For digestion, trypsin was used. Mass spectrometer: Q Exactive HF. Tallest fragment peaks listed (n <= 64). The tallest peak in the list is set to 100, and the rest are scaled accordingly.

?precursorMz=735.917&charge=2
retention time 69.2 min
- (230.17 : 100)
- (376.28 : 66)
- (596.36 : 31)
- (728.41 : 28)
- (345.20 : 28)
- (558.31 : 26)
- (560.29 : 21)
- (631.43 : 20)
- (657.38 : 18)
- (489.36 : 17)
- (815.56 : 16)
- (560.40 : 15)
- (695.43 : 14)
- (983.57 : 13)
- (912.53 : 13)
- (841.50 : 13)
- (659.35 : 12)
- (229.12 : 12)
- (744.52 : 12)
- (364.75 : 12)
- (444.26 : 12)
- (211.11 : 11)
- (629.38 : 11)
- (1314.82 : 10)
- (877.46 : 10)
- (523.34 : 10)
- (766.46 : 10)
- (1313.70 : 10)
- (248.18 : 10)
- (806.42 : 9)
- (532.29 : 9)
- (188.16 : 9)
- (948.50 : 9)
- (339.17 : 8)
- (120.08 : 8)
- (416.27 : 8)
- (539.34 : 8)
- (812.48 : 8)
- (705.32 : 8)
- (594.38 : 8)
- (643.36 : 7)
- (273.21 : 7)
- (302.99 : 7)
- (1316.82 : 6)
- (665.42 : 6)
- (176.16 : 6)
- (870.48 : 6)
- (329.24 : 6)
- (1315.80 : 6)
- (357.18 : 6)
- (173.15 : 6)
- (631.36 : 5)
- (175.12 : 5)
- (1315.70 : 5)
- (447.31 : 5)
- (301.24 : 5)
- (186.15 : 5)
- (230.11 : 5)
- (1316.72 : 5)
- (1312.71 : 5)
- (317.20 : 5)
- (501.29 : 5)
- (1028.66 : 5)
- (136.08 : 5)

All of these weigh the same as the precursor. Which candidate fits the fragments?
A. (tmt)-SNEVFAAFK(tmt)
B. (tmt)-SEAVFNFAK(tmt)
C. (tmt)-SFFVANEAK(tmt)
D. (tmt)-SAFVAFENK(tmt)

Pick A, (tmt)-SNEVFAAFK(tmt). Matches among the b and y ions: 11 for A, 5 for B, 3 for C and 2 for D.

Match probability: 0.99
Ion assignments: imm(F) at 120.08; whole tag at 230.17; b1 at 317.20; y1 at 376.28; y2 at 523.34; a3 at 532.29; b3 at 560.29; y3 at 594.38; a4 at 631.36; b4 at 659.35; y4 at 665.42; b5 at 806.42; y5 at 812.48; b6 at 877.46; b7 at 948.50
Probably mixed in: (tmt)-DVNVAIAAIK(tmt)/2 at m/z 736.46, with b2 at 444.26; y2 at 489.36; b3 at 558.31; y3 at 560.40; y4 at 631.43; b4 at 657.38; b5 at 728.41; y5 at 744.52; y6 at 815.56; b6 at 841.50; b7 at 912.53; b8 at 983.57; y8 at 1028.66